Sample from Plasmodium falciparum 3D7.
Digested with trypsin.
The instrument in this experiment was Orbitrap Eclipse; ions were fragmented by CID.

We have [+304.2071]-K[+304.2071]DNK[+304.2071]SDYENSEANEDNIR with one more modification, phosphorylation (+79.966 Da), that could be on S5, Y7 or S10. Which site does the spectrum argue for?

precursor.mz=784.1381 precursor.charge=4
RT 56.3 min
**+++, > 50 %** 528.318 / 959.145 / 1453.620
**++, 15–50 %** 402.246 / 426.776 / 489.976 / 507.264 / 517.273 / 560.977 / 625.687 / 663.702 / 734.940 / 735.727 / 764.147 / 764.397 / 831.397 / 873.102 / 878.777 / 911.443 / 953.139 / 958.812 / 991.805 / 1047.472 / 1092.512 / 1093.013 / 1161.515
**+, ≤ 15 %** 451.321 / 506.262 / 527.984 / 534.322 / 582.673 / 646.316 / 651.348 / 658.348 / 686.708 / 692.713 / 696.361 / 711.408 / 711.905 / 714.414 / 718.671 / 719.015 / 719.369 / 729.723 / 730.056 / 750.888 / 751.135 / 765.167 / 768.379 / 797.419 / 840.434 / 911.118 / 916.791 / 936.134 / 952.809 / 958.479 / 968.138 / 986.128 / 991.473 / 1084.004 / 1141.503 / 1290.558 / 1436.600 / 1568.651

site: S5 | peptide: [+304.2071]-K[+304.2071]DNK[+304.2071]S[+79.9663]DYENSEANEDNIR. There is a fit between b6 3+ at 560.977, y12 at 1453.620 and y13 at 1568.651 and S5, and none between b6 3+ at 560.977, y12 at 1453.620 and y13 at 1568.651 and Y7. Take b6 3+ at 560.977, y10 at 1161.515 and y12 at 1453.620: this evidence fits S5 and not S10.

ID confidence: 0.98
Fragment annotation:
- 402.246: y3
- 517.273: y4
- 646.316: y5
- 831.397: y7
- 1047.472: y9
- 1161.515: y10
- 1290.558: y11
- 1453.620: y12
- 1568.651: y13
- 1141.503: y16 2+
- 426.776: b2 2+
- 560.977: b6 3+
- 658.348: b8 3+
- 696.361: b9 3+
- 768.379: b11 3+
- 911.443: b15 3+
- 1436.600: y12-NH3
- 1092.512: y16-H3PO4 2+
- 1093.013: y16-H3PO4 2+ M+1